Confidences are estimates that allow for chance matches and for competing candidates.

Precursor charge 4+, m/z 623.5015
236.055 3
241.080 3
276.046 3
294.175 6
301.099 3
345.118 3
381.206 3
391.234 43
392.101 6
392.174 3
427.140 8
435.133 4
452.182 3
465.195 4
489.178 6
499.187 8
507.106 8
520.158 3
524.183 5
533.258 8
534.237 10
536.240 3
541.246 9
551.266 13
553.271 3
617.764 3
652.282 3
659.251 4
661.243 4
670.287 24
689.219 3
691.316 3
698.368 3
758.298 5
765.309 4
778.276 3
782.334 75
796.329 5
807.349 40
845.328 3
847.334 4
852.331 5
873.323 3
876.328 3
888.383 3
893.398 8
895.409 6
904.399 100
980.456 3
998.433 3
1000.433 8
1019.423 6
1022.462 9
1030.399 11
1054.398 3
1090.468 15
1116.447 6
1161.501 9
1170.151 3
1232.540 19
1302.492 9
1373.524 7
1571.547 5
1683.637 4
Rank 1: FGTM(+15.99)SSMSGADDTVYM(+15.99)EYHSSR
Match confidence: 35%
Alternative assignments: FGTMSSM(+15.99)SGADDTVYM(+15.99)EYHSSR 25%
Measured neutral mass: 2489.977 Da
Labelled peaks (first sequence):
b7	758.298
b8	845.328

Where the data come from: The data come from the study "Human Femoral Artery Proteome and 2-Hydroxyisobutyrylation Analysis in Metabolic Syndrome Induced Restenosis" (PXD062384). Biological source: Homo sapiens. The digest was prepared with trypsin. Instrument = timsTOF Pro. Fragments with a clear isotope pattern were recalculated as singly charged ions.